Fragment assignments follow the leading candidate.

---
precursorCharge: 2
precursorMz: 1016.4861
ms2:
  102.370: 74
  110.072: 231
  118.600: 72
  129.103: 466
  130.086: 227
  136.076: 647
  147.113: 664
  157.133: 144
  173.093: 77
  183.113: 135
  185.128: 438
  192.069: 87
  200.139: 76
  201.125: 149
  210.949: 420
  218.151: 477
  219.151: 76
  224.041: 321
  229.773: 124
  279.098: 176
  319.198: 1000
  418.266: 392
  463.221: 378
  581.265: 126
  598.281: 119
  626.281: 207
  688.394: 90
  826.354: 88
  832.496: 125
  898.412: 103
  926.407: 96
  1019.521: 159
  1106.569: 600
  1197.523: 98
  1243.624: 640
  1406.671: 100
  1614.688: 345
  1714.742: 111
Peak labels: y_1 +K = 147.11, y_2 +A = 218.15, y_3 +T = 319.20, y_4 +V = 418.27, y_7 +QAA = 688.39, y_10 +TTE = 1019.52, y_11 +S = 1106.57, y_12 +H = 1243.62, y_13 +Y = 1406.67, b_2 +LA = 185.13, b_4 +YD = 463.22, b_5 +Y = 626.28, b_7 +YH = 926.41, b_14 = 1614.69, y_1-18 = 129.10, y_1-17 = 130.09, y_2-18 = 200.14, y_2-17 = 201.13, b_10-18 = 1197.52, a_2 = 157.13, a_7 = 898.41, int TA = 173.09, int YD = 279.10, H immonium = 110.07, Y immonium = 136.08
Proposed peptide: LAYDYYHSTTEQAAVTAK (near certain, 99%)
Modified residues: none; Calculated monoisotopic mass: 2030.9585 Da; Intensity explained: 81%; Bonds covered: 11 of 17; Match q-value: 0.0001; Protein's organism: Bacillus subtilis; Measured neutral mass: 2030.958 Da

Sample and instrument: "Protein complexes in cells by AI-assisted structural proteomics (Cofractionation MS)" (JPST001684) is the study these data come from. Species: Bacillus subtilis subsp. subtilis str. 168. Sample details: strain: 168. Digested with trypsin. Spectra from Q Exactive.